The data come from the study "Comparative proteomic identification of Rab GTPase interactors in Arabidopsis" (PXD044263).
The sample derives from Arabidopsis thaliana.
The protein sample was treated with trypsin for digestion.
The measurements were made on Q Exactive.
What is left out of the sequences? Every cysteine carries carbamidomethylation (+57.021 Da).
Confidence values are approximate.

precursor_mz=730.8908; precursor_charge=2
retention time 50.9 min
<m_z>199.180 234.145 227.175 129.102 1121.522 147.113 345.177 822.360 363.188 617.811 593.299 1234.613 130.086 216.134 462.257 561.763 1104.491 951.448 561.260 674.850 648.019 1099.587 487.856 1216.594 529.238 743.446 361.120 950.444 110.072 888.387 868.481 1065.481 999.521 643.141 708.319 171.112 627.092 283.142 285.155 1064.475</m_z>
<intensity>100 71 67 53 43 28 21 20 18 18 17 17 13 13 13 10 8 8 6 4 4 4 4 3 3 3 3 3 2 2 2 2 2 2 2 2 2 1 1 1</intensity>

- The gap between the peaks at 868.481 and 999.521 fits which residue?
  For a gap of 131.040, the match is methionine (M), with residue mass 131.040.

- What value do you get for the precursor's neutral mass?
  Subtract 1.00728 from the m/z and multiply the result by 2: 1459.767 Da.

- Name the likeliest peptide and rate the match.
  1. LLIGNKNDMVESK [99%]

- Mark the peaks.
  {"147.113": "y1 +K", "234.145": "y2 +S", "363.188": "y3 +E", "462.257": "y4 +V", "593.299": "y5 +M", "708.319": "y6 +D", "822.360": "y7 +N", "950.444": "y8 +K", "1121.522": "y10 +GN", "561.260": "y10^2+", "1234.613": "y11 +I", "617.811": "y11^2+", "227.175": "b2 +LL", "868.481": "b8", "999.521": "b9 +M", "129.102": "y1-18", "130.086": "y1-17", "216.134": "y2-18", "345.177": "y3-18", "1104.491": "y10-17", "1216.594": "y11-18", "199.180": "a2", "171.112": "internal-IG", "285.155": "internal-IGN", "361.120": "internal-NDM"}

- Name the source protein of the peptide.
  Ras-related protein RABD1 (RABD1, Q9ZRE2), residues 117 to 129.